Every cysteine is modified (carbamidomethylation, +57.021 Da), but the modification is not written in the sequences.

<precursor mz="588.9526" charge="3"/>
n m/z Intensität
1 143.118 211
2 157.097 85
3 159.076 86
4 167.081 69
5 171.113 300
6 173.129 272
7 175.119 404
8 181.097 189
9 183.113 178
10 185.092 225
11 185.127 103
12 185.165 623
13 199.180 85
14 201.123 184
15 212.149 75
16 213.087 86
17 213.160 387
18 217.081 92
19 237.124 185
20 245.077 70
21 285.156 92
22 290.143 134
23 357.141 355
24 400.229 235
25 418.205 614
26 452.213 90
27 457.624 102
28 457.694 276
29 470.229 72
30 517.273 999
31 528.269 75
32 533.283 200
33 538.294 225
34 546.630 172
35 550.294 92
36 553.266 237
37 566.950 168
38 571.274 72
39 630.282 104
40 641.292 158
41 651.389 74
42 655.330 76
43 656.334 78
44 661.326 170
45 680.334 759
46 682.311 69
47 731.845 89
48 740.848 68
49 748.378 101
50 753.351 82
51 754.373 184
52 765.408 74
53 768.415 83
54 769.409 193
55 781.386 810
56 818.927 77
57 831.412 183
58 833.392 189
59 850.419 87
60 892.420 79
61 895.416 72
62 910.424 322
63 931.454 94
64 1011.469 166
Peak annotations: 143.12 a2; 157.10 internal-PS-CO; 167.08 internal-PS-H2O; 171.11 b2; 175.12 y1; 185.09 internal-PS; 285.16 b3; 290.14 y2; 357.14 internal-PSGN(+0.98); 418.21 y3; 452.21 b5-NH3; 517.27 y4; 571.27 internal-PSGN(+0.98)LT; 641.29 b7; 680.33 y5; 731.85 y13-H2O²⁺; 740.85 y13²⁺; 754.37 b8; 781.39 y6; 833.39 y15²⁺; 892.42 y7-H2O; 910.42 y7; 1011.47 y8
Peptide: VANPSGN(+0.98)LTETYVQDR (prob. 95%)
Modified residues: deamidation on N7
Chemical formula: C74H117N21O29
Precursor mass error: +1.9 ppm
Explained intensity: 52%
Bond coverage: 12 of 15
Precursor neutral mass: 1763.836 Da

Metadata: This one is from Homo sapiens. Sample conditions: strain: U2OS; material: whole cell lysate; method: SILAC (light vs heavy arginine), Q Exactive Top10 DDA. The digestion used trypsin. Spectra were acquired by HCD fragmentation.